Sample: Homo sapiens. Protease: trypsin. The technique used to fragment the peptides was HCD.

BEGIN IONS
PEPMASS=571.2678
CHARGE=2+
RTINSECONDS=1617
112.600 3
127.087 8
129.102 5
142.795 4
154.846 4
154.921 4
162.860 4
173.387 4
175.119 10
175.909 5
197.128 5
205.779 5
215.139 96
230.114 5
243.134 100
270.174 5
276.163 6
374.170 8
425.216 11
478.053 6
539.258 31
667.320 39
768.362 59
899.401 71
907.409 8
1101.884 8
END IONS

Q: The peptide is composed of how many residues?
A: Length: 9 residues.

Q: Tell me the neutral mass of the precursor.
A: Taking the proton mass 1.00728 off the m/z and then multiplying by 2 gives 1140.521 Da.

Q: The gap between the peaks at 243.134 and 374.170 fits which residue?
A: The gap amounts to 131.036; the matching residue is methionine (M) at residue mass 131.040.

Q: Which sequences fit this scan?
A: LEMTQNSYR
Est. probability: 99%

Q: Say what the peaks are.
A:
| m/z | ion |
|---|---|
| 175.12 | y1 |
| 425.22 | y3 |
| 539.26 | y4 |
| 667.32 | y5 |
| 768.36 | y6 |
| 899.40 | y7 |
| 243.13 | b2 |
| 374.17 | b3 |
| 215.14 | a2 |
| 230.11 | int TQ |

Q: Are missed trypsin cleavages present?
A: No site was missed.